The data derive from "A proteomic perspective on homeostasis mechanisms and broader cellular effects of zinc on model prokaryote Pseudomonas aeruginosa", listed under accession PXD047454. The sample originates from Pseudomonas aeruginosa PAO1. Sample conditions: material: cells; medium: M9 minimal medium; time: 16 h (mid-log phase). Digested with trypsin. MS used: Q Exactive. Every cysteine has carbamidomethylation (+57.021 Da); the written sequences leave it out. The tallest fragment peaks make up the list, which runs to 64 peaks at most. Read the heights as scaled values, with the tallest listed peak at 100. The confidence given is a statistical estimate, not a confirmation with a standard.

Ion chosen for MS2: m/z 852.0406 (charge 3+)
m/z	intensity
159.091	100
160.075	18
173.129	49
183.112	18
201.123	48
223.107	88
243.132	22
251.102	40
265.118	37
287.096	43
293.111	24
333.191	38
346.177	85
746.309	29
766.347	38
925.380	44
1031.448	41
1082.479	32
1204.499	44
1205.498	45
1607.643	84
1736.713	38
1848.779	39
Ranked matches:
1) ISYEGGVLEDTWTEHEEDMWK 90%
PTMs: none
Share of listed intensity explained: 72%
Bonds covered: 6 of 20
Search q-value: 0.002
Protein's organism: Pseudomonas aeruginosa
Precursor neutral mass: 2553.100 Da
Termini: one end was not made by the enzyme
Matched peaks:
imm W	159.091
a2	173.129
b2-H2O	183.112
b2	201.123
internal SY-CO	223.107
internal LE	243.132
internal SY	251.102
internal YE-CO	265.118
internal YE	293.111
y2	333.191
b3-H2O	346.177
y11(2+)	746.309
y17(2+)	1031.448
y9	1204.499
y9+i	1205.498
y14	1848.779